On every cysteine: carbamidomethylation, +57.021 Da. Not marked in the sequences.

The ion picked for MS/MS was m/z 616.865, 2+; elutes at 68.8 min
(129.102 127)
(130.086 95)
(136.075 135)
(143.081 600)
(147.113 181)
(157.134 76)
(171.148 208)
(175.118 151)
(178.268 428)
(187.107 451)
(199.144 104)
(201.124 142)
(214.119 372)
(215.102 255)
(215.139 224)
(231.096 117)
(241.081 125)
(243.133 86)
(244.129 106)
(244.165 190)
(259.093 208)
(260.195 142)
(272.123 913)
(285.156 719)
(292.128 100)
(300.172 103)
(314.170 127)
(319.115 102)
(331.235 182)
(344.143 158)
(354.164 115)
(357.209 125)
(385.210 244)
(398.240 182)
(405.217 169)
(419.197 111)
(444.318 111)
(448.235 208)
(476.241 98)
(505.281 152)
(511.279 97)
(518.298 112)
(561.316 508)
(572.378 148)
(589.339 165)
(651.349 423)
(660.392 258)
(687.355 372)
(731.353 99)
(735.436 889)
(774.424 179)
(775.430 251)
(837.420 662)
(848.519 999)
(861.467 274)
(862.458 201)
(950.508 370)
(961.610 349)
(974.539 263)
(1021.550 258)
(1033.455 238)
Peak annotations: y7 (848.519), b3 (272.123), y6 (735.436), b2 (143.081), y8 (961.610), b4 (385.210), y3 (331.235), y1 (147.113), y5 (572.378), y2 (260.195), imm(Y) (136.075), internal AEI (314.170), y1-H2O (129.102), internal ILYQ (518.298), y4 (444.318), a3 (244.129), y1-NH3 (130.086)
Candidate sequences:
* AAEILYQLALK - 0.99
Molecular formula: C58H97N13O16; Calculated monoisotopic mass: 1231.7176 Da; Backbone bonds with an ion: 9 of 10; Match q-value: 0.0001; From protein: Alpha-mannosidase 2 (Man2a1, P27046); Residues: 526-536; Protein's organism: Mus musculus
Likely also present: EELSNVLAAMR, 2+, precursor 616.82. Ions: y1 (175.118), b2 (259.093), y4 (448.235), y5 (561.316), y7 (774.424), y9 (974.539)

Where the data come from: The sample was sourced from Mus musculus. Sample details: material: liver; time: adult; extract: 80S ribosome (monosome) proteins. The enzyme used for digestion was trypsin. The spectra come from Orbitrap Fusion Lumos, and fragmentation was by HCD.